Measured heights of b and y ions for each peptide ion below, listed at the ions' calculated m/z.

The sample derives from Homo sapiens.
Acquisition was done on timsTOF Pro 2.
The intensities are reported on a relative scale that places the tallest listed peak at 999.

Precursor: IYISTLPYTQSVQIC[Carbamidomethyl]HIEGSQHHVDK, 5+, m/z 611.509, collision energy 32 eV
moz 262.140; int 469; ann y(2)+
moz 277.155; int 488; ann b(2)+
moz 361.208; int 341; ann y(3)+
moz 390.239; int 521; ann b(3)+
moz 477.271; int 592; ann b(4)+
moz 498.267; int 663; ann y(4)+
moz 575.286; int 597; ann y(10)++
moz 578.318; int 999; ann b(5)+
moz 691.403; int 606; ann b(6)+
moz 723.831; int 204; ann y(12)++
moz 763.385; int 516; ann y(6)+
moz 788.455; int 346; ann b(7)+
moz 844.402; int 734; ann y(14)++
moz 893.936; int 753; ann y(15)++
moz 907.438; int 407; ann y(8)+
moz 937.452; int 743; ann y(16)++
moz 951.519; int 204; ann b(8)+
moz 1001.482; int 620; ann y(17)++
moz 1036.481; int 814; ann y(9)+
moz 1052.566; int 516; ann b(9)+
moz 1149.565; int 459; ann y(10)+
moz 1286.624; int 455; ann y(11)+

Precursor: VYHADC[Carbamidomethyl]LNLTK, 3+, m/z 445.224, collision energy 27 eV
moz 293.635; int 905; ann b(5)++
moz 361.245; int 999; ann y(3)+
moz 400.198; int 876; ann b(3)+
moz 475.287; int 629; ann y(4)+
moz 487.213; int 846; ann b(8)++
moz 536.266; int 940; ann y(9)++
moz 586.262; int 905; ann b(5)+
moz 588.372; int 911; ann y(5)+
moz 617.798; int 823; ann y(10)++
moz 746.293; int 540; ann b(6)+
moz 934.466; int 452; ann y(8)+

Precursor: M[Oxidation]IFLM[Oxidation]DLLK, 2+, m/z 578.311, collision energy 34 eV
moz 373.281; int 999; ann y(3)+
moz 488.308; int 939; ann y(4)+
moz 635.343; int 481; ann y(5)+
moz 748.427; int 518; ann y(6)+
moz 783.342; int 169; ann b(6)+
moz 895.496; int 777; ann y(7)+

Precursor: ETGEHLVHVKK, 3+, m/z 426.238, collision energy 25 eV
moz 374.276; int 600; ann y(3)+
moz 430.777; int 640; ann y(7)++
moz 495.298; int 999; ann y(8)++
moz 511.335; int 831; ann y(4)+
moz 523.809; int 746; ann y(9)++
moz 610.404; int 589; ann y(5)+

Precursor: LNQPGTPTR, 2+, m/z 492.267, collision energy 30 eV
moz 276.167; int 390; ann y(2)+
moz 356.193; int 433; ann b(3)+
moz 373.219; int 273; ann y(3)+
moz 474.267; int 184; ann y(4)+
moz 611.315; int 190; ann b(6)+
moz 628.341; int 999; ann y(6)+
moz 756.400; int 144; ann y(7)+

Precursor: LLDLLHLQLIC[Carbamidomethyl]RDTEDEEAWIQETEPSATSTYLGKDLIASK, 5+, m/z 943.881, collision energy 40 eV
moz 305.182; int 586; ann y(3)+
moz 418.266; int 359; ann y(4)+
moz 455.286; int 311; ann b(4)+
moz 568.370; int 233; ann b(5)+
moz 646.377; int 700; ann y(6)+
moz 648.364; int 341; ann y(12)++
moz 666.889; int 481; ann b(11)++
moz 818.513; int 260; ann b(7)+
moz 826.449; int 999; ann y(16)++
moz 831.493; int 392; ann y(8)+
moz 890.970; int 481; ann y(17)++
moz 941.494; int 449; ann y(18)++
moz 944.578; int 329; ann y(9)+
moz 975.012; int 437; ann b(16)++
moz 1006.015; int 413; ann y(19)++
moz 1070.044; int 715; ann y(20)++
moz 1104.054; int 383; ann b(18)++
moz 1107.641; int 368; ann y(10)+
moz 1126.586; int 263; ann y(21)++
moz 1139.573; int 275; ann b(19)++
moz 1219.626; int 215; ann y(22)++
moz 1232.612; int 643; ann b(20)++
moz 1289.155; int 368; ann b(21)++